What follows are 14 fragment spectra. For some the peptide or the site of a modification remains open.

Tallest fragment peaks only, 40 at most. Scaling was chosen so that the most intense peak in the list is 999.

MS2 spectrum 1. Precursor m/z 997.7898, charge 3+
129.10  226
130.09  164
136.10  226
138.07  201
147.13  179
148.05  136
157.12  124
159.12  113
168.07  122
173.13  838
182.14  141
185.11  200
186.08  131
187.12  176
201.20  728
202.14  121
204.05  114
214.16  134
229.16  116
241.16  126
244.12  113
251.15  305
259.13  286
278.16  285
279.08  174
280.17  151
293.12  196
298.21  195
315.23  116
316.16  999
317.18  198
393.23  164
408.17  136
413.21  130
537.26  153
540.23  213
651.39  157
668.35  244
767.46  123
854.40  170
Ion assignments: no ion series assigned
Proposed peptide: no reliable match
Neutral mass: 2990.348 Da

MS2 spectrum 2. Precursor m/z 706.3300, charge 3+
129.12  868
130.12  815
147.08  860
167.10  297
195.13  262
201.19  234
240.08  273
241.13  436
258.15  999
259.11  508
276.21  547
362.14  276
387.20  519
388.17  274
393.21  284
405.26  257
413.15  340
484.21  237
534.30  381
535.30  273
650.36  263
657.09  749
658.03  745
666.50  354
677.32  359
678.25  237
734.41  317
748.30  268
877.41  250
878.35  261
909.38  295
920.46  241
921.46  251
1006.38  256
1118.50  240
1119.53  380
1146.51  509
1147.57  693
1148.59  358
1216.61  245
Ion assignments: no ion series assigned
Proposed peptide: no peptide assigned
Neutral mass: 2115.968 Da

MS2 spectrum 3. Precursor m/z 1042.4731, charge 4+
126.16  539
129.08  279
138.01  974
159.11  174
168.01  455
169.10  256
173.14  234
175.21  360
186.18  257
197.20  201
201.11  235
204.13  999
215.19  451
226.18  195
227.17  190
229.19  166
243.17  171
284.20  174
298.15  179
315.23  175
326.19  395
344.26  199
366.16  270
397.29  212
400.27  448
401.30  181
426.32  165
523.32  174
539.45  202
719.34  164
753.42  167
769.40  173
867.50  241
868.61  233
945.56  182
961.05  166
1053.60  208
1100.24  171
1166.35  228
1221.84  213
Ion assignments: no ion series assigned
Proposed peptide: not identified
Neutral mass: 4165.863 Da

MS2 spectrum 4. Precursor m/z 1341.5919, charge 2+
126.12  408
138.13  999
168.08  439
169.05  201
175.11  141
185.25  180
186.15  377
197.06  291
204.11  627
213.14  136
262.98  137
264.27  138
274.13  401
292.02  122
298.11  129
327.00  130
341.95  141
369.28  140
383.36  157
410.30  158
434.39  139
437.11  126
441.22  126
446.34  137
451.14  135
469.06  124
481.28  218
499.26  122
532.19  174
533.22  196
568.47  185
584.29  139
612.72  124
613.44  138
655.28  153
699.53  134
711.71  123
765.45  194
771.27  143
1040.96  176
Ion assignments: no ion series assigned
Proposed peptide: none found
Neutral mass: 2681.169 Da

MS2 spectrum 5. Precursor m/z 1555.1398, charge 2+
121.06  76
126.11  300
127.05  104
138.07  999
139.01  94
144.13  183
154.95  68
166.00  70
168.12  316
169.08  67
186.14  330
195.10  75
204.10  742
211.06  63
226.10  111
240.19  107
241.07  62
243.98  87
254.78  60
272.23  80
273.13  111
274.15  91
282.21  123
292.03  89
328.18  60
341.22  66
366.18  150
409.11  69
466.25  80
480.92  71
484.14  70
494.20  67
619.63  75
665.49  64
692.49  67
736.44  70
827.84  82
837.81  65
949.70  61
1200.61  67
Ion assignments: no ion series assigned
Proposed peptide: no reliable match
Neutral mass: 3108.265 Da

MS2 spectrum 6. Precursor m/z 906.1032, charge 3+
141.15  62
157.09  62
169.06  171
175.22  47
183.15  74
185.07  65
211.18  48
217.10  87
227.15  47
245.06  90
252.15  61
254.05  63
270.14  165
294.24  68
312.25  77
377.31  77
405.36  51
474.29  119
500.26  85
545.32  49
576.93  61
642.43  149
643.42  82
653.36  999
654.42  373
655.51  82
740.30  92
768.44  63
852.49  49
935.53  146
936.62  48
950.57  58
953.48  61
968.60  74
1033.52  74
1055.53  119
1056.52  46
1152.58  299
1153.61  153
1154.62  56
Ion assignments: no ion series assigned
Proposed peptide: unknown
Neutral mass: 2715.288 Da

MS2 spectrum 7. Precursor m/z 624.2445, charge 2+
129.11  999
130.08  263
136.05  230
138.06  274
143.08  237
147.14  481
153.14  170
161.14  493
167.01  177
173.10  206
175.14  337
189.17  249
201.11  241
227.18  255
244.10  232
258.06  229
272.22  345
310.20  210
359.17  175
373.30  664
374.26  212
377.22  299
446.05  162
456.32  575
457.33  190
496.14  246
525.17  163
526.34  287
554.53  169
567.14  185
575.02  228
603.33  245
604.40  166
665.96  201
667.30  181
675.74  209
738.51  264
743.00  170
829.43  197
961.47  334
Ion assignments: y(1) +K at 147.14; y(3) +PE at 373.30; b(2) +TS at 189.17; y(1)-H2O at 129.11; y(4)-H3PO4 at 456.32; y(5)-H3PO4 at 603.33; y(8)-H3PO4 at 961.47; a(2) at 161.14; y(3) M+1 at 374.26; y(4)-H3PO4 M+1 at 457.33
Proposed peptide: TSDQDFT[Phospho]PEK
Estimated confidence: confident, 99%
Other possibilities: -
Mods: phosphorylation on T7
Precursor mass error: -0.8 ppm
Explained intensity: 40%
Protein: Hepatoma-derived growth factor-related protein 2 (Hdgfl2, Q3UMU9)
Residues: 198-207
Neutral mass: 1246.474 Da

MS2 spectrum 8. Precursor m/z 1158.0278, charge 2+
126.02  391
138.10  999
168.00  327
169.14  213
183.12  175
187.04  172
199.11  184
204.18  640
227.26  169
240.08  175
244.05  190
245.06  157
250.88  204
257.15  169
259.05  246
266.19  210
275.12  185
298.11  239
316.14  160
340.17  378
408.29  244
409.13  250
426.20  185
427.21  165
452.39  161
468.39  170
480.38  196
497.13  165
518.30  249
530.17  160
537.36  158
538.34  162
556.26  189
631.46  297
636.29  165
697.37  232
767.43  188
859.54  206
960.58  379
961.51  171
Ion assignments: no ion series assigned
Proposed peptide: no peptide assigned
Neutral mass: 2314.041 Da

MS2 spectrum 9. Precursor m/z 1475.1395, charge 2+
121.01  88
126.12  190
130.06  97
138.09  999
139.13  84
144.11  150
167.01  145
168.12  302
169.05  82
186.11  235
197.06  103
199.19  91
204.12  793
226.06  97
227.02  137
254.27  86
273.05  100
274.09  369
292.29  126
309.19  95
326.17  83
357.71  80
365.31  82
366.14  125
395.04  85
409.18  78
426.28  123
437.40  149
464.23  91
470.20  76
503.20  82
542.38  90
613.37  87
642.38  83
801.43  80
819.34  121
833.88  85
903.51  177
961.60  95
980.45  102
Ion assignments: no ion series assigned
Proposed peptide: none found
Neutral mass: 2948.264 Da

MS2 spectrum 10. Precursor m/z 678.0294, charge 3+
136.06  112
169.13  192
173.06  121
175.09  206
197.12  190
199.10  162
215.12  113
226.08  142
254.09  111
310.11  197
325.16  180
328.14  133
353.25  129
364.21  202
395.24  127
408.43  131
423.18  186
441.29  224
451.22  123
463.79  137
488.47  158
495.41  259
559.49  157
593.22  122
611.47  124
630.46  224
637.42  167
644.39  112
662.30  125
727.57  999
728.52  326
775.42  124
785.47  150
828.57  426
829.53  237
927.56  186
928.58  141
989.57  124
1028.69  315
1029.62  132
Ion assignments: y(1) +R at 175.09; y(4) +TVL at 488.47; y(5) +A at 559.49; y(6) +A at 630.46; y(7) +P at 727.57; y(8) +T at 828.57; y(9) +V at 927.56; y(10) +T at 1028.69; b(4) at 451.22; b(3)-H3PO4 at 254.09; b(4)-H3PO4 at 353.25; b(12)-H2O++ at 644.39; a(4) at 423.18; y(7) M+1 at 728.52; y(8) M+1 at 829.53; y(9) M+1 at 928.58; y(10) M+1 at 1029.62
Proposed peptide: SS[Phospho]PVPETILTVTPAATVLR
Estimated confidence: likely, 80%
Other possibilities: S[Phospho]SPVPETILTVTPAATVLR (unlikely, 15%)
Protein: Protein ELFN1 (Elfn1, Q8C8T7)
Residues: 674-692
Neutral mass: 2031.066 Da

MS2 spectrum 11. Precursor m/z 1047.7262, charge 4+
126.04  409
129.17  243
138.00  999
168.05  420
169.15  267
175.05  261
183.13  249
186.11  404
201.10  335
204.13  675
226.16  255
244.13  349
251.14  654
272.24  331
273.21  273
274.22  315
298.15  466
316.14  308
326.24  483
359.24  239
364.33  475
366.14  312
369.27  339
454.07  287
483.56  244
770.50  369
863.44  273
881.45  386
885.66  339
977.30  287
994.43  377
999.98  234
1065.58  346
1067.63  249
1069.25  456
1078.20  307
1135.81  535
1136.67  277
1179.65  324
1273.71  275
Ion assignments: no ion series assigned
Proposed peptide: no reliable match
Neutral mass: 4186.876 Da

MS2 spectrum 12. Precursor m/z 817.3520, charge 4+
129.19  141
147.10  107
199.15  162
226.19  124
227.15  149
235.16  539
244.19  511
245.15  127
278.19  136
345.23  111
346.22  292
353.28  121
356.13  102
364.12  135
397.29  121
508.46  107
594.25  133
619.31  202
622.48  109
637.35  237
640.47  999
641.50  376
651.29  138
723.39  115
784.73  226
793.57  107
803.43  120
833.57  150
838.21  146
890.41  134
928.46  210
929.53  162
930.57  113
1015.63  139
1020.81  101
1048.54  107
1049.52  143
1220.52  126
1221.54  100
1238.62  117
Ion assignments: no ion series assigned
Proposed peptide: no reliable match
Neutral mass: 3265.379 Da

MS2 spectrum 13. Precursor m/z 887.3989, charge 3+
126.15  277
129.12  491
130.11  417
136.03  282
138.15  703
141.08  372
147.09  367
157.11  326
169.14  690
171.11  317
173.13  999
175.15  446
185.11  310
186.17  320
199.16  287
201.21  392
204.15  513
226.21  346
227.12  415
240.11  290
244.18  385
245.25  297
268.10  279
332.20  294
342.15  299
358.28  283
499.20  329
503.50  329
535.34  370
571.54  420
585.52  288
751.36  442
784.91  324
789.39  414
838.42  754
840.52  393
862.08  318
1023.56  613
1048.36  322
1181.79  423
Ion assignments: no ion series assigned
Proposed peptide: no reliable match
Neutral mass: 2659.175 Da

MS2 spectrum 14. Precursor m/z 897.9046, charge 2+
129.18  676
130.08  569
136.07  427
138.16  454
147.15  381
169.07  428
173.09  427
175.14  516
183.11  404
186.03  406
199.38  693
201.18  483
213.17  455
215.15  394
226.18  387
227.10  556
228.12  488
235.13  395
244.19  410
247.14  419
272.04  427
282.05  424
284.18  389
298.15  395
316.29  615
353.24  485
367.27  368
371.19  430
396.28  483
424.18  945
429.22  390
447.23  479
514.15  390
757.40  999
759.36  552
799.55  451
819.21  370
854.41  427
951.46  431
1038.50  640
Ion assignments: no ion series assigned
Proposed peptide: unidentified
Neutral mass: 1793.795 Da

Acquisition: The sample was prepared from Mus musculus. Instrument for these spectra: Orbitrap Fusion Lumos. Fragment masses are of low resolution, good to about 0.5 m/z.